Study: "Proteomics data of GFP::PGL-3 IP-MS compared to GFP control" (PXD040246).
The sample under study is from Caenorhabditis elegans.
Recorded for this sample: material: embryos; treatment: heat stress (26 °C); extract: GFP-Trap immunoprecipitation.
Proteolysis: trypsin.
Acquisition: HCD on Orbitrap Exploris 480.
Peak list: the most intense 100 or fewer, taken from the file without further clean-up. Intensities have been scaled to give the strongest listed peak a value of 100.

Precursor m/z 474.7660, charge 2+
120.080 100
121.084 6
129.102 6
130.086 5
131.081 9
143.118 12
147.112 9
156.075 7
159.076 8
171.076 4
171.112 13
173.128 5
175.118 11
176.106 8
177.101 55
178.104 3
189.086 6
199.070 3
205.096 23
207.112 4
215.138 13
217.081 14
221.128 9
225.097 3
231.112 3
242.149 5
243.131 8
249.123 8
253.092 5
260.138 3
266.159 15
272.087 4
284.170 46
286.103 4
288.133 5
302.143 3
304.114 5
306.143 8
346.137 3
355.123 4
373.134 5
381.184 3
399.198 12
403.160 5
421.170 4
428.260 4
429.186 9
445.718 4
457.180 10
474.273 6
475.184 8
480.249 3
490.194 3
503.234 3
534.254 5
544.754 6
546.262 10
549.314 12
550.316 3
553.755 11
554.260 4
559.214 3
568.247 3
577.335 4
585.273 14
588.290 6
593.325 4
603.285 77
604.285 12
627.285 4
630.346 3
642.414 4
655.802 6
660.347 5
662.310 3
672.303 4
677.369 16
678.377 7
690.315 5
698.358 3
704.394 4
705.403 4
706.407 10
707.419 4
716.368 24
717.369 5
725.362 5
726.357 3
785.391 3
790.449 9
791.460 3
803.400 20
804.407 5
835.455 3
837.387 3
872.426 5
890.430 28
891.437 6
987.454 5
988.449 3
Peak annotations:
m/z 175.118: y1 +R
m/z 549.314: y4 +NFI
m/z 677.369: y5 +Q
m/z 790.449: y6 +L
m/z 159.076: b2 +SA
m/z 660.347: y5-NH3
m/z 131.081: a2
m/z 120.080: immonium F
m/z 121.084: immonium F+i
m/z 550.316: y4+i
m/z 678.377: y5+i
m/z 791.460: y6+i
What it could be:
#1 SALQNFIR	fairly confident
Bonds covered: 4 of 7
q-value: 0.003
Species: Caenorhabditis elegans
Observed mass: 947.517 Da
Residues the ladder does not order: S1-A2, N5-I7